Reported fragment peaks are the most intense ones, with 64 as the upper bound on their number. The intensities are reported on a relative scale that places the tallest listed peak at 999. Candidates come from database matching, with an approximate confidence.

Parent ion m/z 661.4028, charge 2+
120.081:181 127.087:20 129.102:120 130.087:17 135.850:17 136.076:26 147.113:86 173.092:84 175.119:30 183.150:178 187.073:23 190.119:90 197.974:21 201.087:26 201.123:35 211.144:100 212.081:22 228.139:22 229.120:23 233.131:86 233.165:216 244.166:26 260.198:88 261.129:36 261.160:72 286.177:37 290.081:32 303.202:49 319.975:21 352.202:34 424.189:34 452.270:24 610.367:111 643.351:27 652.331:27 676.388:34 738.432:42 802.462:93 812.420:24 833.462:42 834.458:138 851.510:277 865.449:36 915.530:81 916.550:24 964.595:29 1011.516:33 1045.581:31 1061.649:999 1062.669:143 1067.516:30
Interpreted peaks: 147.113 = y1 +K; 260.198 = y2 +L; 610.367 = y5 +HNV; 738.432 = y6 +Q; 851.510 = y7 +L; 964.595 = y8 +I; 1061.649 = y9 +P; 261.160 = b2 +FL; 129.102 = y1-H2O; 130.087 = y1-NH3; 1045.581 = b9-NH3; 233.165 = a2; 183.150 = LP-CO internal; 211.144 = LP internal; 120.081 = imm(F)
Candidate sequences:
#1 FLPILQHNVLK (confidence 99%)
Modifications: none | Monoisotopic mass: 1320.7918 Da | Precursor mass error: -0.6 ppm | Matched intensity: 62% | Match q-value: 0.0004 | Order not shown by the fragments: F1-L2, H7-V9

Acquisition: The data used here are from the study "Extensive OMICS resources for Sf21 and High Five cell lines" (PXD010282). The study's record names Spodoptera frugiperda and Trichoplusia ni. Sample conditions: strain: High Five; material: cells; extract: tryptic peptides, high pH reversed-phase prefractionated; method: MaxQuant Andromeda peak list, HCD FTMS. Proteolysis was carried out with trypsin. The peak lists were processed by MaxQuant, which moves fragments of known charge to their 1+ m/z.